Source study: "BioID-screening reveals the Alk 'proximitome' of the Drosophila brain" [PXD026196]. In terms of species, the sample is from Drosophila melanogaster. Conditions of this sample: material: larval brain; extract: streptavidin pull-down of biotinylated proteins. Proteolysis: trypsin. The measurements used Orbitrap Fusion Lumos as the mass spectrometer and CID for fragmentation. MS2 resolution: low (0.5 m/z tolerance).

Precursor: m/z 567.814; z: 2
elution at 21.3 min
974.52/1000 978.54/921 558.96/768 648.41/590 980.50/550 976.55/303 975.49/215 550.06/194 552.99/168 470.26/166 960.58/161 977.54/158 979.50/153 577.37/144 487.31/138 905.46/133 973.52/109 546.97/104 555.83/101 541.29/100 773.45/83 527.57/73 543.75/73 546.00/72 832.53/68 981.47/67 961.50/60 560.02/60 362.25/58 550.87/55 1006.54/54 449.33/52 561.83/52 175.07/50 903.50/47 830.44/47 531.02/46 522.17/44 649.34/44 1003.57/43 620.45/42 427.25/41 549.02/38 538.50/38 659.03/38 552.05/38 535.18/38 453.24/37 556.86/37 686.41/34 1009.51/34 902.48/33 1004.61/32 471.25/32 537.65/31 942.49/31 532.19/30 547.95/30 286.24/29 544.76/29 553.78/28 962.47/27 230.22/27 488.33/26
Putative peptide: (+304.21)-GSQAPSQR
Match probability: 0.98
Elemental formula: C40[13C]7H80N14[15N]2O16
Monoisotopic mass: 1133.6114 Da
Bonds covered: 6 of 7
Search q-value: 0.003
Residues the ladder does not order: P5-S6
Fragment matches:
  175.07 y1+
  487.31 y4+
  686.41 y6+
  773.45 y7+
  362.25 b1+
  449.33 b2+
  577.37 b3+
  648.41 b4+
  832.53 b6+
  960.58 b7+
  286.24 y2-NH3+
  470.26 y4-NH3+
  541.29 y5-NH3+
  942.49 b7-H2O+
  620.45 a4+
  558.96 precursor-H2O++
  471.25 y4-NH3+ 13C
  488.33 y4+ 13C
  649.34 b4+ 13C
  961.50 b7+ 13C